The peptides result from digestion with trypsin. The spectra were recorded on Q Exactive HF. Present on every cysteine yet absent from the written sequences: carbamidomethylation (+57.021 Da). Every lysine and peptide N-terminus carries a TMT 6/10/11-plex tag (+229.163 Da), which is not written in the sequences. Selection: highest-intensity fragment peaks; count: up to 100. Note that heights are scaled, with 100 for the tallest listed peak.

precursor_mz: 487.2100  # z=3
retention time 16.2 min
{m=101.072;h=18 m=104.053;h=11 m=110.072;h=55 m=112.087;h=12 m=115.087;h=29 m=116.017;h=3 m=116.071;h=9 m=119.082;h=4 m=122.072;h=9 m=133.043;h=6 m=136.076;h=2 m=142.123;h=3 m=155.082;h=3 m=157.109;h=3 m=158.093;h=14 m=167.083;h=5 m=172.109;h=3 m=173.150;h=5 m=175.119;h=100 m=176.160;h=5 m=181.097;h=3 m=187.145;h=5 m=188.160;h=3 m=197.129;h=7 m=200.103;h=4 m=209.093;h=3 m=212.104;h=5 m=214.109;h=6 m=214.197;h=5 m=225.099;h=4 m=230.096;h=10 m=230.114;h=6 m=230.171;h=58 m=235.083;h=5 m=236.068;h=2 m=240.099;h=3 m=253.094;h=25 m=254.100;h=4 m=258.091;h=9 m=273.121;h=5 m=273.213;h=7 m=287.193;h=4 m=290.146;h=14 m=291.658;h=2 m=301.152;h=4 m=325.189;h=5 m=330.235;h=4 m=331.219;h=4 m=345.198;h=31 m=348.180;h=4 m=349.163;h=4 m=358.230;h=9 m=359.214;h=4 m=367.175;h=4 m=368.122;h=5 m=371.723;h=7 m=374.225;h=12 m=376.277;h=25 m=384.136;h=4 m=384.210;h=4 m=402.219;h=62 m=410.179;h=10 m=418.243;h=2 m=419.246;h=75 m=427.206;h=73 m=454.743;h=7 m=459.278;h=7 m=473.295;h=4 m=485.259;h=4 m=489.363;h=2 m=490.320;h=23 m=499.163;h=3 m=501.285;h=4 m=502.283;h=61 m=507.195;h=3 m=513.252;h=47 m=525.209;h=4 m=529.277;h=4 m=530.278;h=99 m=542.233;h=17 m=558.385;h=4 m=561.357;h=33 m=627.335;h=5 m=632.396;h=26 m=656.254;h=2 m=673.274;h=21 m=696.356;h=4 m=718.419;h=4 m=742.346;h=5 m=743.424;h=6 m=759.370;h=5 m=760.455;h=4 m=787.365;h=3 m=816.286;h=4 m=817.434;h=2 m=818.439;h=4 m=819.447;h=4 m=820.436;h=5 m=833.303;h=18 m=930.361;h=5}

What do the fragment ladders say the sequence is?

The uncharged mass of the precursor at m/z 487.2100 (3+) is 1458.608 Da.

y series read C-terminus first; origin at water plus a proton (19.018):
y1 175.119: +156.101 = R
y2 290.146: +115.027 = D
y3 427.206: +137.060 = H
y4 542.233: +115.027 = D
y5 673.274: +131.041 = M
y6 833.303: +160.029 = C(+57.02)
y7 930.361: +97.058 = P
Final y -> MH+: 529.25 = residues left unassigned

Starting from a proton (1.007), the b series reads from the N-terminus:
b1 345.198: +344.191 = D with the terminal +229.16
b2 402.219: +57.021 = G
b3 530.278: +128.059 = Q
b4 627.335: +97.057 = P
b5 787.365: +160.030 = C(+57.02)

matched_peptide = DGQPCMDHDR; calculated_mass = 1458.618 Da.

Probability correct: 0.90
Explained peaks:
y1: 175.119
y2: 290.146
y3: 427.206
y3++: 214.109
y4: 542.233
y5: 673.274
y6: 833.303
y7: 930.361
b1: 345.198
b2: 402.219
b3: 530.278
b4: 627.335
b5: 787.365
y1-H2O: 157.109
y1-NH3: 158.093
y2-NH3: 273.121
y3-NH3: 410.179
y4-NH3: 525.209
y5-NH3: 656.254
b2-H2O: 384.210
b3-NH3: 513.252
a2: 374.225
a3: 502.283
a5: 759.370
int(DH-CO): 225.099
int(PC-CO): 230.096
int(DH): 253.094
int(PC): 258.091
int(DHD): 368.122
int(MDH): 384.136
int(MDHD): 499.163
immonium Q: 101.072
immonium M: 104.053
immonium H: 110.072
immonium R-NH3: 112.087
immonium C(cam): 133.043
cleaved tag: 230.171